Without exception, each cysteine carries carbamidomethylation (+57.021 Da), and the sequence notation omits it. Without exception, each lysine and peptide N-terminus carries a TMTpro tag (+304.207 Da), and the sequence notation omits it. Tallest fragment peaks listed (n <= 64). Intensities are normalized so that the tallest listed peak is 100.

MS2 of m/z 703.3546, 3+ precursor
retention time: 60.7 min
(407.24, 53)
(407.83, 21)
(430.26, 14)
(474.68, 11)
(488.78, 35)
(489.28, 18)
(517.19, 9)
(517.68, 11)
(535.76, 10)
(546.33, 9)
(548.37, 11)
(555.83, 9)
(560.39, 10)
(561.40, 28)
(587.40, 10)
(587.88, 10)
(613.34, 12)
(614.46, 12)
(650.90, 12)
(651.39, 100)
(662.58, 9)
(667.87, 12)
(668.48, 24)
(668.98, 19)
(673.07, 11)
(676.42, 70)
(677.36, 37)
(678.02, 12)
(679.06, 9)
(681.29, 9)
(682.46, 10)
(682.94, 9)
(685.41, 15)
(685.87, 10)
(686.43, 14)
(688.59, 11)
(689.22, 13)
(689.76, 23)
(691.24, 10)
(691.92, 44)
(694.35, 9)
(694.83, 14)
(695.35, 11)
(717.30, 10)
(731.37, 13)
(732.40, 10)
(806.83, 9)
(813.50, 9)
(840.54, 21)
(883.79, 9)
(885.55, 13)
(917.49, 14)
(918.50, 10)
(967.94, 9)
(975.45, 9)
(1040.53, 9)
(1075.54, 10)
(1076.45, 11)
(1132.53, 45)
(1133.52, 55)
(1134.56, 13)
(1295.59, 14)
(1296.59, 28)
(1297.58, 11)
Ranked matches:
  TAAQHYGGTADWDAIAR: 99%
Modifications: only the fixed ones; Elemental formula: C86[13C]7H139N25[15N]2O29; Monoisotopic mass: 2107.0408 Da; Mass error: +0.6 ppm; Intensity explained: 32%; Bond coverage: 9 of 16; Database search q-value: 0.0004; Protein's organism: Streptomyces formicae
Assignments: b5++ (407.24), y4 (430.26), b6++ (488.78), b3 (548.37), b9-H2O++ (587.40), b4 (676.42), b4 isotope (677.36), y13++ (717.30), y6 (731.37), b5 (813.50), y8 (917.49), y8 isotope (918.50), b16++ (967.94), y10 (1075.54), y11 (1132.53), y12 (1295.59)

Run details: The sample was obtained from Streptomyces formicae. Recorded for this sample: material: whole-cell biomass; medium: SFM agar; time: 5 days growth. Proteins were cut into peptides with trypsin. Acquired on Orbitrap Eclipse with CID. Fragments were measured at unit resolution, so match them within 0.5 m/z.